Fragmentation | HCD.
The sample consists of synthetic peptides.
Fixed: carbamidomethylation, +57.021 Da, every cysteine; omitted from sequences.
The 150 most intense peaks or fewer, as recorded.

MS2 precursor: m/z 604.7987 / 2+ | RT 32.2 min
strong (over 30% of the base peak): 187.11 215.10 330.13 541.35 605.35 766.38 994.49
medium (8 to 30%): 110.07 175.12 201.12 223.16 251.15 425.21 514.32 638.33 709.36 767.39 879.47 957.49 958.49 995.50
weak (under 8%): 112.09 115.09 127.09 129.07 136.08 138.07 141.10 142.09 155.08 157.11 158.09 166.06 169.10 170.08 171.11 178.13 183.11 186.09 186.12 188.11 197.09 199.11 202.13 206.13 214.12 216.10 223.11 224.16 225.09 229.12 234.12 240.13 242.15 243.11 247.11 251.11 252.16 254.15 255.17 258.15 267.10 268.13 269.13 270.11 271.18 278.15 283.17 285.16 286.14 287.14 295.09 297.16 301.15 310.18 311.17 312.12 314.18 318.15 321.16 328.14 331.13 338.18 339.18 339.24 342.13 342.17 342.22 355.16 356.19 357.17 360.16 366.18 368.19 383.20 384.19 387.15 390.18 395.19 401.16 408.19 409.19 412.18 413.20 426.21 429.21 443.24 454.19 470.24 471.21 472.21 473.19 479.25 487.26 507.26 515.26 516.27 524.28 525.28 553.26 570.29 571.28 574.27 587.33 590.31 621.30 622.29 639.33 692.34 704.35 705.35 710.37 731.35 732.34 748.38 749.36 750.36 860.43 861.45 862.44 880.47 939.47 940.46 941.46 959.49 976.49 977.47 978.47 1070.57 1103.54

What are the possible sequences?
1) DVDLGANVSYR | 99%

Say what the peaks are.
175.12 is y1 | 338.18 is y2 | 425.21 is y3 | 524.28 is y4 | 638.33 is y5 | 709.36 is y6 | 766.38 is y7 | 879.47 is y8 | 994.49 is y9 | 215.10 is b2 | 330.13 is b3 | 157.11 is y1-H2O | 158.09 is y1-NH3 | 321.16 is y2-NH3 | 408.19 is y3-NH3 | 507.26 is y4-NH3 | 621.30 is y5-NH3 | 692.34 is y6-NH3 | 748.38 is y7-H2O | 749.36 is y7-NH3 | 862.44 is y8-NH3 | 976.49 is y9-H2O | 977.47 is y9-NH3 | 197.09 is b2-H2O | 312.12 is b3-H2O | 553.26 is b6-H2O | 187.11 is a2 | 129.07 is int GA | 171.11 is int LG | 186.09 is int AN | 186.12 is int NV-CO | 201.12 is int DL-CO | 214.12 is int NV | 229.12 is int DL | 242.15 is int LGA | 243.11 is int GAN | 285.16 is int ANV | 286.14 is int DLG | 301.15 is int NVS | 342.17 is int GANV | 357.17 is int DLGA | 112.09 is R-NH3 immonium | 136.08 is Y immonium | 188.11 is a2 13C | 202.13 is int DL-CO 13C | 216.10 is b2 13C | 331.13 is b3 13C | 409.19 is y3-NH3 13C | 622.29 is y5-NH3 13C | 639.33 is y5 13C | 710.37 is y6 13C | 750.36 is y7-NH3 13C | 767.39 is y7 13C | 880.47 is y8 13C | 978.47 is y9-NH3 13C | 995.50 is y9 13C